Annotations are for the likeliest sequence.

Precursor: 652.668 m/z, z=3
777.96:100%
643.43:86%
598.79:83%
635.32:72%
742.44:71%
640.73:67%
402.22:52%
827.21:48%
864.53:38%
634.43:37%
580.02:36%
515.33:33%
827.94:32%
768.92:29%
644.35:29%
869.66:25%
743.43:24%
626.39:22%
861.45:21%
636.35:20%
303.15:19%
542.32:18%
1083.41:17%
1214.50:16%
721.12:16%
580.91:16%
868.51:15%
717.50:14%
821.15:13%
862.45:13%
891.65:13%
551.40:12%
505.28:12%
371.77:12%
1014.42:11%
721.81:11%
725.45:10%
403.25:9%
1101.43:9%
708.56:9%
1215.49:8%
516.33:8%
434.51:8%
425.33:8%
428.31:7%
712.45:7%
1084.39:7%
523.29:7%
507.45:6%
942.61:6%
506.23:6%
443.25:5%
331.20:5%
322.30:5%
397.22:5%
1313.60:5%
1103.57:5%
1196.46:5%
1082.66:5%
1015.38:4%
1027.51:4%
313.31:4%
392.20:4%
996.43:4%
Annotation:
303.15,y2 +QR
402.22,y3 +V
515.33,y4 +L
643.43,y5 +Q
322.30,y5++
742.44,y6 +V
371.77,y6++
428.31,y7++ +I
942.61,y8 +S
717.50,y12++
864.53,y14++ +FF
523.29,b4
1014.42,b8
1101.43,b9 +S
551.40,b9++
1214.50,b10 +I
1313.60,b11 +V
721.81,b12++ +Q
777.96,b13++ +L
827.21,b14++ +V
891.65,b15++ +Q
626.39,y5-NH3
725.45,y6-NH3
708.56,y12-H2O++
505.28,b4-H2O
996.43,b8-H2O
1083.41,b9-H2O
542.32,b9-H2O++
1196.46,b10-H2O
598.79,b10-H2O++
712.45,b12-H2O++
768.92,b13-H2O++
403.25,y3 13C
516.33,y4 13C
644.35,y5 13C
743.43,y6 13C
1015.38,b8 13C
1215.49,b10 13C
Peptide matches: {"EVFFM(ox)N(deam)TQSIVQLVQR": "leaning, 65%", "EVFFM(ox)NTQ(deam)SIVQLVQR": "doubtful, 30%"}
Taxon: Homo sapiens | Measured neutral mass: 1954.982 Da

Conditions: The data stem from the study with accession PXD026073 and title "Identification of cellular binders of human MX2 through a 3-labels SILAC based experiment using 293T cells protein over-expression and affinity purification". The sample comes from Homo sapiens. Sample details: strain: 293T; material: cell lysate; extract: streptavidin affinity purification. Peptides were produced with trypsin as the protease. Spectrometer: LTQ Orbitrap Velos. Fragments were measured at unit resolution, so match them within 0.5 m/z.